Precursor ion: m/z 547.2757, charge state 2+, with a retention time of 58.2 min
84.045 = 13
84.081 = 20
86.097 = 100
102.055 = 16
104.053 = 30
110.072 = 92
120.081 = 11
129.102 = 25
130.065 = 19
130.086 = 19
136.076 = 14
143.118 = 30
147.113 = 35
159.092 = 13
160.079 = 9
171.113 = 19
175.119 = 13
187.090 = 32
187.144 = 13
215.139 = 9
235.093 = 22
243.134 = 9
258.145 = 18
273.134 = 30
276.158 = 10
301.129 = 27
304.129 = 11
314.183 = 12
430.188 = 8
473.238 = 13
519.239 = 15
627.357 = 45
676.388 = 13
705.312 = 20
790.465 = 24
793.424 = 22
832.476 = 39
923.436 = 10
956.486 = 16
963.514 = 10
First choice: HYFAWIEK (very strong, 99%)
Modifications: none
Mass error: -2.2 ppm
Backbone bonds with an ion: 6 of 7
Precursor neutral mass: 1092.537 Da
Stretches of unproven order: F3-A4
Interpreted peaks: 84.05 Imm-E-18; 84.08 Imm-K-17; 86.10 Imm-L/I; 102.06 Imm-E; 110.07 Imm-H; 120.08 Imm-F; 129.10 y_1-18; 130.09 y_1-17; 136.08 Imm-Y; 147.11 y_1; 159.09 Imm-W; 215.14 IE-28 internal; 243.13 IE internal; 258.15 y_2-18; 273.13 a_2; 276.16 y_2; 301.13 b_2; 430.19 b_3-18; 519.24 b_4; 705.31 b_5; 793.42 y_6; 956.49 y_7

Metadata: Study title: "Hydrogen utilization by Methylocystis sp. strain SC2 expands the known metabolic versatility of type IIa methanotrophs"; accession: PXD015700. The sample material stems from Methylocystis hydrogenophila. Experimental condition: strain: SC2; material: cells. The proteins had been digested by trypsin. Instrument = Q Exactive.